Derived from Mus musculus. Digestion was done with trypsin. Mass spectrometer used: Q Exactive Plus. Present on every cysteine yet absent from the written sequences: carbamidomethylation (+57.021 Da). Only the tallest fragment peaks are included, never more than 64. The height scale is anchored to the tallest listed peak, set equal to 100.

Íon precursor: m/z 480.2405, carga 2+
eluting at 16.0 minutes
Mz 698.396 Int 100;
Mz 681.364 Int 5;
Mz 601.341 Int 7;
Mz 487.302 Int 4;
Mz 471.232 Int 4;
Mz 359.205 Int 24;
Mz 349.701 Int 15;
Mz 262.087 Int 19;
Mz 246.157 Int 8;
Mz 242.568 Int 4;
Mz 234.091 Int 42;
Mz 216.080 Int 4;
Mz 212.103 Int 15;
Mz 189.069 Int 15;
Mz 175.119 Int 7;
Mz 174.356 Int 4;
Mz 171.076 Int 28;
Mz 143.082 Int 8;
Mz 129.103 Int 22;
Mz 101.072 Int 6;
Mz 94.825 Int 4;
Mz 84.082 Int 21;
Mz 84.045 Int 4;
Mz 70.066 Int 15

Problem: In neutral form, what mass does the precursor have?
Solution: That works out to 958.466 Da: (m/z − 1.00728) × 2.

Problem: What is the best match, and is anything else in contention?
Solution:
#1 CTPNKPSR (secure)

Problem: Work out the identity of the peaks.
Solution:
70.066 imm. P
84.082 imm. K-NH3
175.119 y1
212.103 PN internal
234.091 a2
262.087 b2
349.701 y6²⁺
359.205 y3
471.232 p-H2O²⁺
487.302 y4
601.341 y5
681.364 y6-NH3
698.396 y6

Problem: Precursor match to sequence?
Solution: Expected m/z 480.2400; deviation +1.0 ppm.